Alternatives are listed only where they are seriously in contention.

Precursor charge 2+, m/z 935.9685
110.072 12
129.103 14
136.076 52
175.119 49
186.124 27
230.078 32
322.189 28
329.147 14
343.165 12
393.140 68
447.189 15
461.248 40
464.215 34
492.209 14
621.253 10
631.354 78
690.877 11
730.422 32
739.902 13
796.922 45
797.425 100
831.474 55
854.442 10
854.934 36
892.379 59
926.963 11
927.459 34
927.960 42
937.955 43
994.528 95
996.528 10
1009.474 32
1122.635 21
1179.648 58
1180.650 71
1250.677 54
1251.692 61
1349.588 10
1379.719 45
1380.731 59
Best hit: YN(+0.98)NVEAGKYTVGLGQTR
ID confidence: medium, 80%
Competing matches: YNN(+0.98)VEAGKYTVGLGQTR [very low, 15%]
Localization is not certain.
From protein: Hydroxymethylglutaryl-CoA synthase, mitochondrial (HMGCS2, P54868)
Protein positions: 76-92
Species: Homo sapiens
Precursor neutral mass: 1869.922 Da
Assignments (top candidate):
994.528  y9
631.354  y6
1180.650  y11 13C
393.140  b3
1380.731  y13 13C
1179.648  y11
831.474  y8
1250.677  y12
136.076  immonium Y
175.119  y1
796.922  y15^2
1379.719  y13
927.960  p-NH3^2 13C
461.248  y4
464.215  a4
927.459  p-NH3^2
730.422  y7
230.078  N(+0.98)N internal
186.124  GK internal
1122.635  y10
329.147  N(+0.98)NV internal
492.209  b4
739.902  y14^2
926.963  p-H2O^2
854.442  y16^2
621.253  b5

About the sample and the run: The sample analysed here came from Homo sapiens. Peptides were generated by digestion with trypsin. Fragmentation type: HCD.